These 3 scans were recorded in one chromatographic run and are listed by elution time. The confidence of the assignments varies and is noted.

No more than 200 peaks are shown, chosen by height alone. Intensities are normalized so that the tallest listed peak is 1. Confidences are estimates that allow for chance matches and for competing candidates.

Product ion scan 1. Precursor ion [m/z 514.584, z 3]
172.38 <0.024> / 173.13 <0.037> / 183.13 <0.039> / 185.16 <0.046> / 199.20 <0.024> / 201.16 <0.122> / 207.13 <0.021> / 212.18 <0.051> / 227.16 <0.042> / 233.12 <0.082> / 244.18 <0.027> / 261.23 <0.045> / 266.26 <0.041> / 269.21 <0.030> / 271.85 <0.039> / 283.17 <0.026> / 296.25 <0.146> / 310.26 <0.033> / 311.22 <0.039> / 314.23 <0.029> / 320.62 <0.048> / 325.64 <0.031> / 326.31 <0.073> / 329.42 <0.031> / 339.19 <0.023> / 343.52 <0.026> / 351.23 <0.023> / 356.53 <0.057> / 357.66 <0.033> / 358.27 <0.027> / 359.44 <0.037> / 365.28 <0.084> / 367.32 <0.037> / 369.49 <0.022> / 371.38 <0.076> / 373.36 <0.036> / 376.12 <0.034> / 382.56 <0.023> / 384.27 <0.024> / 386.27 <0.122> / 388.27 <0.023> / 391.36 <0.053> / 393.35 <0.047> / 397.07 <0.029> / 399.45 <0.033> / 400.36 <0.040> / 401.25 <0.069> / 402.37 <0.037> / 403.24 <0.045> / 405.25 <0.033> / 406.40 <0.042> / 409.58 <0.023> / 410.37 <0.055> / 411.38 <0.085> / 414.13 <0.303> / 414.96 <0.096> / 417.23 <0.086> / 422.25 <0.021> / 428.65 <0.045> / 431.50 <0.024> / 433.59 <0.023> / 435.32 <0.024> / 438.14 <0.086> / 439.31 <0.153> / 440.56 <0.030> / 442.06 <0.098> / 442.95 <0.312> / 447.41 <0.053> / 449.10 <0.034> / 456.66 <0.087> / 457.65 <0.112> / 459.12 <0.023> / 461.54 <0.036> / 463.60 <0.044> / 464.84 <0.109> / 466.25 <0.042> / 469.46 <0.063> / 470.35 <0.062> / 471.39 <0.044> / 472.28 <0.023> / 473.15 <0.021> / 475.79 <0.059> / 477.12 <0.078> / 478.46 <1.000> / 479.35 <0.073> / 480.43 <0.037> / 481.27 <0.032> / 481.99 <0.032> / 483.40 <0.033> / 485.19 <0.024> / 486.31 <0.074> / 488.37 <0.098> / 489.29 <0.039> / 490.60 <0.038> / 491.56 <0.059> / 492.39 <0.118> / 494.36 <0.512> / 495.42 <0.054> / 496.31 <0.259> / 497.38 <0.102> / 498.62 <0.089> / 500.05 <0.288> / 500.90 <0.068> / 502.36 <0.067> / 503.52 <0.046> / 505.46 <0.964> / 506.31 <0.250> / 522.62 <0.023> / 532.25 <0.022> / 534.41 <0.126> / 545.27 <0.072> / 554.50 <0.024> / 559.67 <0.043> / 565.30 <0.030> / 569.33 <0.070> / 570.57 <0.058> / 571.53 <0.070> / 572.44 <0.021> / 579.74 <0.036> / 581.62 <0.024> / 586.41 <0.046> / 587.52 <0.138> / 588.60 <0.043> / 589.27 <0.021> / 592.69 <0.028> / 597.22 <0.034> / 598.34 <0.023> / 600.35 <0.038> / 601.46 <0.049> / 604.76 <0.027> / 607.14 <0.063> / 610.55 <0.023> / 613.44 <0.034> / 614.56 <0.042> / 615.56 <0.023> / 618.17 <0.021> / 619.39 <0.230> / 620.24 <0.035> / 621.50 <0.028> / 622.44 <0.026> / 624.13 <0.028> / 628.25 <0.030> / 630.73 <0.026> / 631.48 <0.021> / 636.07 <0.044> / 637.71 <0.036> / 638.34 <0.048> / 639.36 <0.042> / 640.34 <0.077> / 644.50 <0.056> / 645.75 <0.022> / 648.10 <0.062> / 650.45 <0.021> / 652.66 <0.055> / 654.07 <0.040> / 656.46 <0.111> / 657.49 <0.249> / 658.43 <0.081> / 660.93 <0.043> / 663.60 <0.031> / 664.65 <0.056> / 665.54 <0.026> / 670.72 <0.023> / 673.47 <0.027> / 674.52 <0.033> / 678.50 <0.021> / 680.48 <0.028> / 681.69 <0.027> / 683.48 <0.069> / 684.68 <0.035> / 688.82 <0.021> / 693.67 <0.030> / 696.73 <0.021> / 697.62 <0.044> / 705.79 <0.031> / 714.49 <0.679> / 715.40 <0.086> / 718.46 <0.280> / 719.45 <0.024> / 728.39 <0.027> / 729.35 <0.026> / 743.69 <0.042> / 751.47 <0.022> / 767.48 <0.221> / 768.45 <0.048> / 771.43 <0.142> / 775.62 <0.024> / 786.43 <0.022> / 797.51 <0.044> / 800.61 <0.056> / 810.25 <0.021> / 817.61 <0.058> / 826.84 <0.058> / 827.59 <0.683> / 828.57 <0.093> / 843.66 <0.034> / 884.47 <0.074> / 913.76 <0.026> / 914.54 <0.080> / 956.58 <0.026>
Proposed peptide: HYWNIGIAADTDR(+10.01) - 90%
Modifications: a heavy SILAC label on R13; Molecular formula: C62[13C]6H98N16[15N]4O21; Monoisotopic mass: 1540.7298 Da; Protein match: Dihydrolipoyllysine-residue acetyltransferase component of pyruvate dehydrogenase complex (pdhC, Q59821); Observed mass: 1540.730 Da; Order not fixed by the main ion series: H1-I5, G6-I7, A9-D10, T11-R13
Annotated peaks:
mz,ion
201.16,y3²⁺
386.27,b6²⁺ or y7²⁺
442.95,b7²⁺
478.46,b8²⁺
587.52,y5
588.60,y5 13C
714.49,b5
715.40,b5 13C
771.43,y7 or b6

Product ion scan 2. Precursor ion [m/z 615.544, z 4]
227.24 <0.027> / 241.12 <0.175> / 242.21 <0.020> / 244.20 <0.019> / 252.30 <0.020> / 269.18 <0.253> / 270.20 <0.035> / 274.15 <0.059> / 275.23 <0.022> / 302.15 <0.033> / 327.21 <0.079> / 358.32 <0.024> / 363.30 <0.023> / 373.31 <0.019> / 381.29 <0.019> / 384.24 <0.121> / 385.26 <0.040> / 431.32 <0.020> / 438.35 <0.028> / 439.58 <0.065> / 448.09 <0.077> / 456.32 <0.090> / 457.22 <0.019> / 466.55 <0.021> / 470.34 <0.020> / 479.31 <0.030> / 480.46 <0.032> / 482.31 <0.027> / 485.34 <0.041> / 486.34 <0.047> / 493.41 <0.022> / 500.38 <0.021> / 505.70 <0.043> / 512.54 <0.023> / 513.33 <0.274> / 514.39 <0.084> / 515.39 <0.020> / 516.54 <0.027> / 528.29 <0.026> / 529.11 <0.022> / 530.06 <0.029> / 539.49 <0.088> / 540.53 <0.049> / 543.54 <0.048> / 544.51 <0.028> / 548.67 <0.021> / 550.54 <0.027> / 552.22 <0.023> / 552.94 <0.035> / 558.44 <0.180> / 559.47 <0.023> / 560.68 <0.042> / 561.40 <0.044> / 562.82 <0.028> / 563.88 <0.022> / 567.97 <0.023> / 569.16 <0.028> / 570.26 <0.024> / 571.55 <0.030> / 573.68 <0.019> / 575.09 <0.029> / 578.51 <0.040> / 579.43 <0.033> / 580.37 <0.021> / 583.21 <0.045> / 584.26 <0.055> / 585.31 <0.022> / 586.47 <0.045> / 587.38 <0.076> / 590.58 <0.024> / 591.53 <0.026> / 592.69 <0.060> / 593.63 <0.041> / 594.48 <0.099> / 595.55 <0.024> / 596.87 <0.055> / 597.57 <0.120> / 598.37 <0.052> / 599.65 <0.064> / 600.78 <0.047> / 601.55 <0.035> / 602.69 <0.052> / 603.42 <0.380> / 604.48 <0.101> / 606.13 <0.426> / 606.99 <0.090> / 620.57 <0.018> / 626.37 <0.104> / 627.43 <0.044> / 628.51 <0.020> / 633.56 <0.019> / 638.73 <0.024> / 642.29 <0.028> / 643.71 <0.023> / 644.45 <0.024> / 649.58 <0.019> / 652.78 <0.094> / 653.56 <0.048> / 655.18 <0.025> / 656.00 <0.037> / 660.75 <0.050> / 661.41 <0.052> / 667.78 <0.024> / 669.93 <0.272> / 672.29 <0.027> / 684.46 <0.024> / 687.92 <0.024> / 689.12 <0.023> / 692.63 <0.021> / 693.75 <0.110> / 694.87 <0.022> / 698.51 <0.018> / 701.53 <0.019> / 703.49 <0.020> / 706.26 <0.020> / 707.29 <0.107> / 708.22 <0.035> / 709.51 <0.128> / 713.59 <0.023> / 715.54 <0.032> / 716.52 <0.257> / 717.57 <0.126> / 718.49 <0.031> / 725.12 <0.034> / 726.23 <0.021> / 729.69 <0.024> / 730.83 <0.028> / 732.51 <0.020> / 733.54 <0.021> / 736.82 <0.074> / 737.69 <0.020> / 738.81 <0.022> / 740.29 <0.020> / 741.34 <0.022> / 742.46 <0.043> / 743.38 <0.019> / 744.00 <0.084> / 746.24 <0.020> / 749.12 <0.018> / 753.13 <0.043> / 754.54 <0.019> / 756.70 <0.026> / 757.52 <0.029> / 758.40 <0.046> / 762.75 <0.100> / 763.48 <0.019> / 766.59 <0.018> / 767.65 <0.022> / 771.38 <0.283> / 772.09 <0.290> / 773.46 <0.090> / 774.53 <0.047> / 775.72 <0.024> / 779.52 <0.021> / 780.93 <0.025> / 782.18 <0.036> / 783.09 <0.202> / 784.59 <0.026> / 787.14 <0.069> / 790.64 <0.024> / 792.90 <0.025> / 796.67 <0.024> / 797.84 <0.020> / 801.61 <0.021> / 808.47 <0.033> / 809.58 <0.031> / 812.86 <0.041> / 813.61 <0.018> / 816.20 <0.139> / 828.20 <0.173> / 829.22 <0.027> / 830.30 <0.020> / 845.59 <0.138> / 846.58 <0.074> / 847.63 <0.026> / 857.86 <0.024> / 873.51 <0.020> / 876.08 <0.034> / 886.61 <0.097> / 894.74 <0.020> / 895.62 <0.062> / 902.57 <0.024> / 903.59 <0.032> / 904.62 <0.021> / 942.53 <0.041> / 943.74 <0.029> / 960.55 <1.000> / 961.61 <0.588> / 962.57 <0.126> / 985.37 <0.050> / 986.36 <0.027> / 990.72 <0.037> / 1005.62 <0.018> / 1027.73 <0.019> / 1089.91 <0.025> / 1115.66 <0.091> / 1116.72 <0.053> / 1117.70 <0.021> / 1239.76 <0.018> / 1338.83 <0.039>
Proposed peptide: no reliable match
Observed mass: 2458.147 Da

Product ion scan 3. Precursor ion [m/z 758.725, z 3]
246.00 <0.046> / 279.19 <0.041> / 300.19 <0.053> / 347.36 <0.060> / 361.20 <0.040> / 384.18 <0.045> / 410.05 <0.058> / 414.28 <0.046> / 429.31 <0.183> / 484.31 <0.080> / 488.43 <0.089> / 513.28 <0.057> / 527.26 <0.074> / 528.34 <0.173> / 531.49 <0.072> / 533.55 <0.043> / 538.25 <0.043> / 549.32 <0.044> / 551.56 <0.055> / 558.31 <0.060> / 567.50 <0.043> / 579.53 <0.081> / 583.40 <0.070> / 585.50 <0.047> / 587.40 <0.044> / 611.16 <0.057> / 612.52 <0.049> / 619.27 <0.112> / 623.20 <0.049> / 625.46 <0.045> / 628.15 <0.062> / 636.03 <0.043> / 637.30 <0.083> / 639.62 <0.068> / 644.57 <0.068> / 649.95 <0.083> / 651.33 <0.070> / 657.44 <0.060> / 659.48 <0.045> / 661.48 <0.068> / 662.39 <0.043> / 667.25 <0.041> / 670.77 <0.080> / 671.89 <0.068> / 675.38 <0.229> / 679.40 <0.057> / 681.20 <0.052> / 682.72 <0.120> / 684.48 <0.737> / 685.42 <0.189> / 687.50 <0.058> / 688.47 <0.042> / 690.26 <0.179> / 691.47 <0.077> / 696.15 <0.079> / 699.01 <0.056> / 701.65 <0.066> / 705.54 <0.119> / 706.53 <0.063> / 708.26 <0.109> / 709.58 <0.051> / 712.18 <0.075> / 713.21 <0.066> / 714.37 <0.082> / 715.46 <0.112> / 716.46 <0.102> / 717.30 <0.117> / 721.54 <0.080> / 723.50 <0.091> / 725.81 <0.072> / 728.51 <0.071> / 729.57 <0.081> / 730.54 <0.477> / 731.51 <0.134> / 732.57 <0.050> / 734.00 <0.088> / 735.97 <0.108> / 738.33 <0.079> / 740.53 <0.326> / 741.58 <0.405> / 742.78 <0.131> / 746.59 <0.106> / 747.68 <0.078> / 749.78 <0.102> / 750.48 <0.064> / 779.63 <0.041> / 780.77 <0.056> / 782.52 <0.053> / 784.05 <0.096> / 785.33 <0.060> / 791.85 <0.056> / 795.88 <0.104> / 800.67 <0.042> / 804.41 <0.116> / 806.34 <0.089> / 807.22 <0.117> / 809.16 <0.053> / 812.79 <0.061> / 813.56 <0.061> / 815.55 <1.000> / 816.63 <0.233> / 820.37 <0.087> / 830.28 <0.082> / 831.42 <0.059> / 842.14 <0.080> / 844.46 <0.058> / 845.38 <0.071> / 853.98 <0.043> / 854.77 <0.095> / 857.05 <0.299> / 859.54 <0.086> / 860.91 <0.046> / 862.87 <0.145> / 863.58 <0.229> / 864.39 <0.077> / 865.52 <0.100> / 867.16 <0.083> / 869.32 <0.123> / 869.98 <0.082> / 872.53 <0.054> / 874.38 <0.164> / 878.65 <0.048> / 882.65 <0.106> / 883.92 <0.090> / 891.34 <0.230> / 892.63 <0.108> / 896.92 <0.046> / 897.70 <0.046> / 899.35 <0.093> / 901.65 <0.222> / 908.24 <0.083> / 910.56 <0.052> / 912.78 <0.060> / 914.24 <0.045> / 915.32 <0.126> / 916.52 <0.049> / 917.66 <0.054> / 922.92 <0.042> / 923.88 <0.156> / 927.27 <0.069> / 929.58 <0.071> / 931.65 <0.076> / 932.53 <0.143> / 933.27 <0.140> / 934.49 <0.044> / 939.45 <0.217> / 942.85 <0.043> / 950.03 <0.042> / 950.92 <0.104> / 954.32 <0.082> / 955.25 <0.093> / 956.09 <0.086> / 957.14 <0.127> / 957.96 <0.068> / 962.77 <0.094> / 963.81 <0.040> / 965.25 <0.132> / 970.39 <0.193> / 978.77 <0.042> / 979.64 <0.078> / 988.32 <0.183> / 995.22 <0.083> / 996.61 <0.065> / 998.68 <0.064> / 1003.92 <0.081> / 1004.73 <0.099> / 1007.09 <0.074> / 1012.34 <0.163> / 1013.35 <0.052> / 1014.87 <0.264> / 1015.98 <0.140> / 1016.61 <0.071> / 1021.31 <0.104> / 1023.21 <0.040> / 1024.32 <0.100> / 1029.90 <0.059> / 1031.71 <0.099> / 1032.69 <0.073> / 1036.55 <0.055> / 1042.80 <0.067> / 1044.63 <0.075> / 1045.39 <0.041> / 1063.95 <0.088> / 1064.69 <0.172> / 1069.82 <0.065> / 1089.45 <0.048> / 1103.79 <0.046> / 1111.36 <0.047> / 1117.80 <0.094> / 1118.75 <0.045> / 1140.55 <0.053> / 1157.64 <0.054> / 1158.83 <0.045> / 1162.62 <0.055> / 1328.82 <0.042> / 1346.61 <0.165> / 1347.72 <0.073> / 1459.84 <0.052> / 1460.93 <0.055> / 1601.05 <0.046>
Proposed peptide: DALEVFEEAIN(+0.98)NIMPVLEVK - 65% or DALEVFEEAINN(+0.98)IMPVLEVK - 35%
The fragments leave the site open.
Protein match: Small ribosomal subunit protein uS7 (rpsG, A6QEJ8); Observed mass: 2273.153 Da
Annotated peaks (top candidate):
mz,ion
300.19,b3
429.31,b4
488.43,y4
528.34,b5
579.53,y10²⁺
587.40,y5
675.38,b6
684.48,y6
685.42,y6 13C
730.54,b13²⁺
735.97,y13²⁺
795.88,b14²⁺
804.41,b7
815.55,y7
816.63,y7 13C
910.56,y8-H2O
923.88,y16²⁺
988.32,y17²⁺
1044.63,y18²⁺
1064.69,b19²⁺
1157.64,y10
1158.83,y10 13C
1346.61,b12
1347.72,b12 13C
1459.84,b13
1460.93,b13 13C

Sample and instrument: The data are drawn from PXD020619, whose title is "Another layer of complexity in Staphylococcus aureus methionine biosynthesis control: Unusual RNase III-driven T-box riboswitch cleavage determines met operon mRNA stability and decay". Sample species: Staphylococcus aureus subsp. aureus str. Newman. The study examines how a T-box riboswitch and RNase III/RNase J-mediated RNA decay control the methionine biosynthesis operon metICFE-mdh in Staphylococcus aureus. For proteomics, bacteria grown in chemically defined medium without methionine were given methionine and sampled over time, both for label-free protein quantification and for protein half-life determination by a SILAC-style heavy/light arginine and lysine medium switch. Protein cleavage by trypsin. How were the ions fragmented? By CID. Fragment masses are of low resolution, good to about 0.5 m/z.